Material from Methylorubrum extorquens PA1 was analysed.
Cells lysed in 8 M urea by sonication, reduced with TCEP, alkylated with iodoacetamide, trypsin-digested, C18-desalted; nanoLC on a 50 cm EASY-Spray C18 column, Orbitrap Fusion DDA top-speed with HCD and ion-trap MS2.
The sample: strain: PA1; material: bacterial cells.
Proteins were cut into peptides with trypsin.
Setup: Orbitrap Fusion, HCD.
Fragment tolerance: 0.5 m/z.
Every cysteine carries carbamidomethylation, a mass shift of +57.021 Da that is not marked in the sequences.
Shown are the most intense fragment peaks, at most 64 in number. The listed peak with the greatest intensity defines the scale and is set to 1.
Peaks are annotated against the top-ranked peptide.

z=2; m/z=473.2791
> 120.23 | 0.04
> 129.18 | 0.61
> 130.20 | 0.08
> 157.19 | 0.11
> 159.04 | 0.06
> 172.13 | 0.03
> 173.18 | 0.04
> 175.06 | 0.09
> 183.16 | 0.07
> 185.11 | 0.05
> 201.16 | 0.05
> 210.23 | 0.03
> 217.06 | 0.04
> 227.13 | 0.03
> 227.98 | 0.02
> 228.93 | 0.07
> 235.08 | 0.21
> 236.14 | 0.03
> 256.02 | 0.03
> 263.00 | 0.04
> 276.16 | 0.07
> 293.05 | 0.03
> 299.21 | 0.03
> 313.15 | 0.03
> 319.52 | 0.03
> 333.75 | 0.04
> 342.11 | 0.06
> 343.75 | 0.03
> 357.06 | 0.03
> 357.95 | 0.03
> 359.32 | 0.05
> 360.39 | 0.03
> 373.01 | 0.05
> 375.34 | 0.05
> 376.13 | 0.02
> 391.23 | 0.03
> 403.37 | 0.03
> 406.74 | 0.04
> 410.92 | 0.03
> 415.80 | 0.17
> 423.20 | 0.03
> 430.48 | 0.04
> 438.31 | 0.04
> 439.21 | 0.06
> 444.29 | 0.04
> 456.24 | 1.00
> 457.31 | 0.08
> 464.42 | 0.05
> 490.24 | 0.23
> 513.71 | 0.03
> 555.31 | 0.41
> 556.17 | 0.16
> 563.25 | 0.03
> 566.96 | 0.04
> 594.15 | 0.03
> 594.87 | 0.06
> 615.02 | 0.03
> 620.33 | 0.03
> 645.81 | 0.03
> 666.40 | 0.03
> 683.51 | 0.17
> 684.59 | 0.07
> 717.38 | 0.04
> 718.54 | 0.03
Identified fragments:
y1 175.06
y3 359.32
y4 456.24
y5 555.31
y6 683.51
y7++ 415.80
b2 263.00
b3 391.23
b4 490.24
y1-H2O 157.19
y4-NH3 439.21
y6-NH3 666.40
a2 235.08
y4 isotope 457.31
y5 isotope 556.17
y6 isotope 684.59
Possible peptides:
1. DFKVPAIR	very strong, 99%
Mods: none; Monoisotopic mass: 944.5444 Da; Bond coverage: 6 of 7; Measured neutral mass: 944.544 Da; Order not fixed by the main ion series: A6-I7